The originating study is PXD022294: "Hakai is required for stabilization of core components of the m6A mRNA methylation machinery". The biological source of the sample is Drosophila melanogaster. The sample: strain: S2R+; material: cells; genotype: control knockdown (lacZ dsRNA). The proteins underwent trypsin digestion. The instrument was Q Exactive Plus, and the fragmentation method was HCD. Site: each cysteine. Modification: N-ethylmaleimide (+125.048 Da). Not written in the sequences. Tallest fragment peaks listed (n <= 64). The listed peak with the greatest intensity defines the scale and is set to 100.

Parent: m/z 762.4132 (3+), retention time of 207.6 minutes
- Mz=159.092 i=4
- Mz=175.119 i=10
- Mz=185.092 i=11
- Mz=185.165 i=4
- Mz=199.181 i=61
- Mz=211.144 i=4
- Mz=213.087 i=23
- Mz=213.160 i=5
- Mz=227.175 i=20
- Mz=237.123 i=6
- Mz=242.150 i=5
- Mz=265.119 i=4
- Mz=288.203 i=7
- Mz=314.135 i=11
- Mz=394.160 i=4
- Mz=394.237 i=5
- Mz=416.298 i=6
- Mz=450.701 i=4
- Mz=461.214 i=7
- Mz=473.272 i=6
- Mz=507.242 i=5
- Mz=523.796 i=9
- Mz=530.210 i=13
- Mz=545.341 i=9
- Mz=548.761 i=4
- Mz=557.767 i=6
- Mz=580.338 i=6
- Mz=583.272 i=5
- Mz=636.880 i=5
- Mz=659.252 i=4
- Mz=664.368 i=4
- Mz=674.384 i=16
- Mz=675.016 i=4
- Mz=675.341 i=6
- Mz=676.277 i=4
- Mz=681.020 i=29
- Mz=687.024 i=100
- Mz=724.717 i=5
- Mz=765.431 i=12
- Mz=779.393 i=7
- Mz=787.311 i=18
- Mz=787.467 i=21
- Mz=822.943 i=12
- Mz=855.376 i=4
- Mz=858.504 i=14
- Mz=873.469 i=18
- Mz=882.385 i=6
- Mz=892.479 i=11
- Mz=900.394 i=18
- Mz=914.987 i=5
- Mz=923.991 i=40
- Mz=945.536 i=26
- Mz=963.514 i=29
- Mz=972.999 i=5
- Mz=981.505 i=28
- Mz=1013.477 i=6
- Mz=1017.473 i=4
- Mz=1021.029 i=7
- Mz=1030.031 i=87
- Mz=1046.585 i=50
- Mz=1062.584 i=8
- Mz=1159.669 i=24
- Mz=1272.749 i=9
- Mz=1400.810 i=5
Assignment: LLPDTTDEQLLTSALEEKLR
Posterior probability: 99%
Modified residues: none
Cleavages seen: 19 of 19
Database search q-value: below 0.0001
Residues whose order the peaks leave open: none
Annotation:
175.119	y1
185.092	internal-PD-CO
199.181	a2
211.144	internal-LP
213.087	internal-PD
227.175	b2
242.150	internal-QL
288.203	y2
314.135	internal-PDT
394.237	y6(2+)
416.298	y3
473.272	y8(2+)
523.796	y9(2+)
530.210	internal-PDTTD
545.341	y4
580.338	y10(2+)
636.880	y11(2+)
659.252	internal-PDTTDE
674.384	y5
687.024	y18(3+)
724.717	y19(3+)
765.431	y13(2+)
787.467	y6
822.943	y14(2+)
858.504	y7
873.469	y15(2+)
914.987	y16-H2O(2+)
923.991	y16(2+)
945.536	y8
972.999	y17-NH3(2+)
981.505	y17(2+)
1013.477	b9
1021.029	y18-H2O(2+)
1030.031	y18(2+)
1046.585	y9
1159.669	y10
1272.749	y11
1400.810	y12